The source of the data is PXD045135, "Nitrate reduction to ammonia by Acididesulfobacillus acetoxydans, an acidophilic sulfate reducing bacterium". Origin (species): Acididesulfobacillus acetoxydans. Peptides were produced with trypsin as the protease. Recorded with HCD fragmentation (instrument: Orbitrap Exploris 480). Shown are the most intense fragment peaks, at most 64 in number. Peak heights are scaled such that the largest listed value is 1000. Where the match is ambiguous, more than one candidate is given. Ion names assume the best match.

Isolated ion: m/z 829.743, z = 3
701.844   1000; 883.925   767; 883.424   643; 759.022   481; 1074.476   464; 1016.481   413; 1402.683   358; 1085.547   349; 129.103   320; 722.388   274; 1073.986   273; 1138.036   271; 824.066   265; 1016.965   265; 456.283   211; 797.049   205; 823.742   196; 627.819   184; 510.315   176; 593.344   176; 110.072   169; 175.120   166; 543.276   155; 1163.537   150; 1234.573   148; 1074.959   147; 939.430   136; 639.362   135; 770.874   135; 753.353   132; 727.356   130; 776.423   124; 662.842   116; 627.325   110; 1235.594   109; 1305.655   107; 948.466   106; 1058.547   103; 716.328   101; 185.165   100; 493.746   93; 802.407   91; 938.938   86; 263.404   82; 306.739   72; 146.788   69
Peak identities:
  175.120 y1 +R
  510.315 y4 +HVV
  639.362 y5 +E
  776.423 y6 +H
  1163.537 y9 +EEE
  1234.573 y10 +A
  1402.683 y12 +PA
  701.844 y12++
  883.424 y15++ +PEH
  1016.481 y17++ +HE
  1073.986 y18++ +D
  716.328 y18+++
  1138.036 y19++ +K
  759.022 y19+++
  456.283 b4
  593.344 b5 +H
  722.388 b6 +E
  1085.547 b9 +PEH
  543.276 b9++
  627.325 b11++ +PA
  662.842 b12++ +A
  727.356 b13++ +E
  938.938 y16-H2O++
  939.430 y16-NH3++
  802.407 b7-NH3
  185.165 a2
  823.742 p-H2O+++
  824.066 p-NH3+++
  110.072 H immonium
  883.925 y15++ M+1
Peptide call: VLKDHEPEHPAAEEEHEHVVR (prob. 99%)
Mods: none | Elemental formula: C107H163N33O36 | Theoretical neutral mass: 2486.1938 Da | Explained intensity: 75% | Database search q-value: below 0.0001 | Protein: Ribosome hibernation promoting factor (hpf, A0A8S0XUT2) | Taxon: Acididesulfobacillus acetoxydans | Measured neutral mass: 2486.207 Da